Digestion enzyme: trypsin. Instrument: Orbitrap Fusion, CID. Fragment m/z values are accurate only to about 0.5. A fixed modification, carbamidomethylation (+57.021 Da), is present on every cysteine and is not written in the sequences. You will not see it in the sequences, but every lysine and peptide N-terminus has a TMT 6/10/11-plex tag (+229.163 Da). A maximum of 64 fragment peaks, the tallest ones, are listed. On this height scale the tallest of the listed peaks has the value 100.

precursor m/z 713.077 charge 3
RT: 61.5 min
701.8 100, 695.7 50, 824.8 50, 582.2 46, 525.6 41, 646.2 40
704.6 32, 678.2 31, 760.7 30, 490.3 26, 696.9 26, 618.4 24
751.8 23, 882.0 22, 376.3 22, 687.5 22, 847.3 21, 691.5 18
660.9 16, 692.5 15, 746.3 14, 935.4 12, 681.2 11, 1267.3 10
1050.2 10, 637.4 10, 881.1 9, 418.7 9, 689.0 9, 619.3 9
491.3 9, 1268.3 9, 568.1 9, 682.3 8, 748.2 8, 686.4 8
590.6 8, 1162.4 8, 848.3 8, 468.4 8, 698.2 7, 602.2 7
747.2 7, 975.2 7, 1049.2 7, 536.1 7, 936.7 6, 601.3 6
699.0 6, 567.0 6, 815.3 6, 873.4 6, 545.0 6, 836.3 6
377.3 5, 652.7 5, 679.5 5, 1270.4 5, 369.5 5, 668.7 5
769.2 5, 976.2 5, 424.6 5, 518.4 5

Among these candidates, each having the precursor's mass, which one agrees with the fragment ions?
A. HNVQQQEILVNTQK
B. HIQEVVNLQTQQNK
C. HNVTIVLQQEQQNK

B
Matched b and y ions stand at 4 for A, 22 for B and 9 for C.

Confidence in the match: high, 99%
Assignments:
824.8,b12 2+
582.2,b8 2+
525.6,b7 2+
646.2,b9 2+
760.7,b11 2+
490.3,y2
618.4,y3
751.8,b11-NH3 2+ or b11-H2O 2+
376.3,y1
687.5,b10-H2O 2+
847.3,y5
746.3,y4
935.4,b6
418.7,b5 2+
619.3,y3 iso1
491.3,y2 iso1
848.3,y5 iso1
468.4,b6 2+
747.2,y4 iso1
601.3,y3-NH3
815.3,b12-H2O 2+
545.0,y7 2+
836.3,b5
377.3,y1 iso1